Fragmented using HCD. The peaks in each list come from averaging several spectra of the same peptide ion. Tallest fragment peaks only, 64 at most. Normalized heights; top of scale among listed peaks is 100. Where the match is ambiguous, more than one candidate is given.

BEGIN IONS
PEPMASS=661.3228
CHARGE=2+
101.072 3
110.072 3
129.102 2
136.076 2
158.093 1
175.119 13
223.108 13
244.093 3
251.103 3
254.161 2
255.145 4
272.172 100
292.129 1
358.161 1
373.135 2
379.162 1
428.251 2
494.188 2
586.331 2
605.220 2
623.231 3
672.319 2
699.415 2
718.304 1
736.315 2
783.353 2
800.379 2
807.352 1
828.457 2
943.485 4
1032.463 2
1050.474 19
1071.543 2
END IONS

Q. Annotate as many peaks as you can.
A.
mz,ion
175.119,y1 +R
272.172,y2 +P
586.331,y5 +AKD
699.415,y6 +L
828.457,y7 +E
943.485,y8 +D
1071.543,y9 +Q
251.103,b2 +SY
379.162,b3 +Q
494.188,b4 +D
623.231,b5 +E
736.315,b6 +L
807.352,b7 +A
1050.474,b9 +KD
158.093,y1-NH3
254.161,y2-H2O
255.145,y2-NH3
605.220,b5-H2O
718.304,b6-H2O
1032.463,b9-H2O
223.108,a2
244.093,internal QD
292.129,internal YQ
358.161,internal DEL
373.135,internal QDE
428.251,internal LAKD
101.072,imm. Q
136.076,imm. Y

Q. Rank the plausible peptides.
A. SYQDELAKDPR
ID confidence: very strong, 99%
Next best: n/a

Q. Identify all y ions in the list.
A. y1, y2, y5, y6, y7, y8 and y9.

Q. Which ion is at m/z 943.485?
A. Identity of m/z 943.485: y8 - the last 8 residues (DELAKDPR), charge 1+.